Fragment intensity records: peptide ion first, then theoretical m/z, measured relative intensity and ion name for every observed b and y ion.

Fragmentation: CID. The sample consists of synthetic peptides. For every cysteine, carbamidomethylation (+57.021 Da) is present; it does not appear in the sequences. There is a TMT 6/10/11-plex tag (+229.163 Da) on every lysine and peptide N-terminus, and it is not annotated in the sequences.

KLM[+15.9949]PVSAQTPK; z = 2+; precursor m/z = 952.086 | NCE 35
376.276 200 y(1)
387.240 10 y(5)(2+)
473.328 999 y(2)
574.376 230 y(3)
587.428 400 b(1)
601.373 30 b(7)(2+)
602.334 40 y(9)(2+)
658.876 50 y(10)(2+)
665.402 70 b(8)(2+)
700.512 250 b(2)
702.435 150 y(4)
715.926 120 b(9)(2+)
764.452 90 b(10)(2+)
773.472 210 y(5)
847.548 290 b(3)
860.504 190 y(6)
944.600 539 b(4)
1043.669 140 b(5)
1056.625 320 y(8)
1130.701 50 b(6)
1201.738 60 b(7)
1203.661 100 y(9)
1316.745 150 y(10)
1329.797 220 b(8)
1430.844 440 b(9)
1527.897 30 b(10)

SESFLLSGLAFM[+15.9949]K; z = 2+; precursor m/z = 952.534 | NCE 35
317.202 50 b(1)
376.276 300 y(1)
446.245 220 b(2)
456.265 120 y(6)(2+)
523.311 70 y(2)
533.277 190 b(3)
670.380 180 y(3)
680.345 430 b(4)
729.915 10 y(11)(2+)
741.417 260 y(4)
793.429 889 b(5)
794.436 260 y(12)(2+)
854.501 90 y(5)
906.513 899 b(6)
911.522 999 y(6)
993.545 450 b(7)
998.554 549 y(7)
1050.567 200 b(8)
1111.638 350 y(8)
1163.651 450 b(9)
1224.722 170 y(9)
1234.688 430 b(10)
1371.791 70 y(10)
1381.756 200 b(11)
1458.823 110 y(11)
1528.792 80 b(12)
1587.865 30 y(12)

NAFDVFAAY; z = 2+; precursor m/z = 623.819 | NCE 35
253.118 428 y(2)
324.155 143 y(3)
471.224 285 y(4)
776.414 713 b(5)
923.482 428 b(6)
994.520 999 b(7)
1065.557 285 b(8)

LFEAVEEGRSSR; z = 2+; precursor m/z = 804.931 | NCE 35
343.254 363 b(1)
349.183 91 y(3)
490.323 272 b(2)
562.306 454 y(5)
619.365 726 b(3)
630.843 272 b(9)(2+)
674.359 272 b(10)(2+)
690.402 363 b(4)
691.348 545 y(6)
717.875 908 b(11)(2+)
789.471 636 b(5)
918.513 999 b(6)
919.459 363 y(8)
990.496 454 y(9)
1047.556 636 b(7)
1260.679 182 b(9)
1266.607 182 y(11)
1434.743 182 b(11)

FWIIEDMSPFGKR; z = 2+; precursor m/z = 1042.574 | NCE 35
377.239 270 b(1)
526.300 90 y(7)(2+)
532.377 20 y(2)
563.318 480 b(2)
583.813 30 y(8)(2+)
589.398 50 y(3)
648.334 100 y(9)(2+)
676.402 599 b(3)
704.876 20 y(10)(2+)
736.467 20 y(4)
761.418 50 y(11)(2+)
789.486 350 b(4)
833.519 310 y(5)
854.458 130 y(12)(2+)
918.529 320 b(5)
920.552 250 y(6)
955.518 190 b(12)(2+)
1033.556 549 b(6)
1051.592 999 y(7)
1164.596 140 b(7)
1166.619 350 y(8)
1251.628 170 b(8)
1295.661 330 y(9)
1348.681 40 b(9)
1408.746 400 y(10)
1495.749 20 b(10)
1521.830 200 y(11)
1552.771 20 b(11)
1707.909 210 y(12)
1910.029 70 b(12)

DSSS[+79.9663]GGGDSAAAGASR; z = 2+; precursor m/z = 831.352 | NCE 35
333.188 10 y(3)
345.197 310 b(1)
345.680 40 y(8)(2+)
390.210 50 y(4)
431.704 80 y(10)(2+)
432.229 50 b(2)
460.215 40 y(11)(2+)
461.247 70 y(5)
488.726 30 y(12)(2+)
519.261 40 b(3)
532.284 60 y(6)
572.225 70 y(13)(2+)
603.321 100 y(7)
615.741 200 y(14)(2+)
659.257 470 y(15)(2+)
686.260 50 b(4)
690.353 699 y(8)
743.281 200 b(5)
800.302 999 b(6)
805.380 140 y(9)
857.324 60 b(7)
862.401 50 y(10)
919.423 100 y(11)
972.351 350 b(8)
976.444 410 y(12)
1059.383 30 b(9)
1130.420 10 b(10)
1143.443 40 y(13)
1201.457 100 b(11)
1230.475 20 y(14)
1272.494 30 b(12)
1317.507 210 y(15)
1329.516 10 b(13)
1400.553 10 b(14)
1487.585 60 b(15)

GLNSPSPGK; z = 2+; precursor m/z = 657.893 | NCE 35
287.192 187 b(1)
376.276 375 y(1)
400.276 250 b(2)
401.237 62 y(6)(2+)
433.297 94 y(2)
514.319 562 b(3)
530.350 968 y(3)
601.351 718 b(4)
617.382 250 y(4)
698.403 62 b(5)
714.435 999 y(5)
785.435 406 b(6)
801.467 343 y(6)
915.510 312 y(7)
939.510 94 b(8)
1028.594 62 y(8)